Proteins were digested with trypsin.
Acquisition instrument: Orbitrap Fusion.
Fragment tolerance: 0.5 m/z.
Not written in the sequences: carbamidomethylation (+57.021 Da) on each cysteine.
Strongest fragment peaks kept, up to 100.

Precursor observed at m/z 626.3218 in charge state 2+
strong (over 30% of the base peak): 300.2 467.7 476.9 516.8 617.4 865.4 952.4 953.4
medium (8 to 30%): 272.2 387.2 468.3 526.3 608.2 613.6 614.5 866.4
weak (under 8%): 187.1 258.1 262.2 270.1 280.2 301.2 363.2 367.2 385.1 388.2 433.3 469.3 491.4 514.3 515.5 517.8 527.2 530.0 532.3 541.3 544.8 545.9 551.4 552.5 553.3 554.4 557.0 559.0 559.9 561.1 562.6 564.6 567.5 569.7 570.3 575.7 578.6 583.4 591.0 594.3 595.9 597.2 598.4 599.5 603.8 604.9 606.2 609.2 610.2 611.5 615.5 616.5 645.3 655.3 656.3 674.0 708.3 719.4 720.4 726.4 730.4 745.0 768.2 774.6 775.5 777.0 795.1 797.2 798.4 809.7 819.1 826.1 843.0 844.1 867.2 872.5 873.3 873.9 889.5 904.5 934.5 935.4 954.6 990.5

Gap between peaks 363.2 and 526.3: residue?
The residue matching the gap of 163.1 is tyrosine (Y), residue mass 163.1.

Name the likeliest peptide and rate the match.
1. LWSPLEYTSR [near certain, 99%]

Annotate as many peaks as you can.
272.2 a2, 300.2 b2, 363.2 y3, 387.2 b3, 388.2 b3 iso1, 467.7 y8-18^2, 476.9 y8^2, 526.3 y4, 527.2 y4 iso1, 617.4 precursor-18^2, 655.3 y5, 656.3 y5 iso1, 708.3 b6-18, 726.4 b6, 865.4 y7, 866.4 y7 iso1, 934.5 y8-18, 952.4 y8, 953.4 y8 iso1

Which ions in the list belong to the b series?
b2, b3 and b6.

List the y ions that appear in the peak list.
y3, y4, y5, y7 and y8.